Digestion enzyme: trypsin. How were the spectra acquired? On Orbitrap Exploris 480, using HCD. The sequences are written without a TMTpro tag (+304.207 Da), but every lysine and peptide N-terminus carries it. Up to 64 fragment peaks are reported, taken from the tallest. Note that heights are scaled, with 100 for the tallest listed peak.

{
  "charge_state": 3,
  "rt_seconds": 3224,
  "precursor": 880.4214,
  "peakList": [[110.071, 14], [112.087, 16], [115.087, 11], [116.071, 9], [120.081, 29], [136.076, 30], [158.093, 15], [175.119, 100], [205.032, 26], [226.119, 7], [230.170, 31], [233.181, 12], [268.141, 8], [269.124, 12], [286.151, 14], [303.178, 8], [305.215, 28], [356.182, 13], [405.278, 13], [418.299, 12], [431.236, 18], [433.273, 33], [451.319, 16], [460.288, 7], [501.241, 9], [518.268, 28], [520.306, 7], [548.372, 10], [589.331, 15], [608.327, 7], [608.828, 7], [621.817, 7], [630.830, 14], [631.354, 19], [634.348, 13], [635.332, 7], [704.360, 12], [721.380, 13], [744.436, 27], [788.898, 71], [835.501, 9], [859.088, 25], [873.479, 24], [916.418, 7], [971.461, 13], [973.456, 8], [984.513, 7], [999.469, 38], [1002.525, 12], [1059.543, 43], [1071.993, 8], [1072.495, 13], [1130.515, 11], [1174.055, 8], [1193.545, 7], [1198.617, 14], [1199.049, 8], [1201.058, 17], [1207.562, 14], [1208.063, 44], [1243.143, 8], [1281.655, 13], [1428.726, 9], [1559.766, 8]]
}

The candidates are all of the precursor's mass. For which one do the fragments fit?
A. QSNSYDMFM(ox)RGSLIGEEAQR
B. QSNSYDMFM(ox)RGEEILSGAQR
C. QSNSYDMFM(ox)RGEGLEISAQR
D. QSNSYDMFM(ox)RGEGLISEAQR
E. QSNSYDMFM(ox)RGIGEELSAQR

Pick B, QSNSYDMFM(ox)RGEEILSGAQR.

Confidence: 0.85
Next best: QSNSYDM(ox)FMRGEEILSGAQR (confidence 0.10)
Peak annotations (best match):
175.12 → y1
1059.54 → y10
999.47 → b6
433.27 → b1
136.08 → immonium Y
120.08 → immonium F
518.27 → y5
305.22 → cleaved tag
744.44 → y7
859.09 → parent-64^3
873.48 → y8
631.35 → y6
431.24 → y4
112.09 → immonium R-17
158.09 → y1-17
1198.62 → y11-17
286.15 → y2-17
721.38 → b4
405.28 → a1
634.35 → b3
704.36 → b4-17
1002.53 → y9
1130.52 → b7
501.24 → y5-17
303.18 → y2
608.83 → y11^2+i
520.31 → b2
608.33 → y11^2
984.51 → y9-18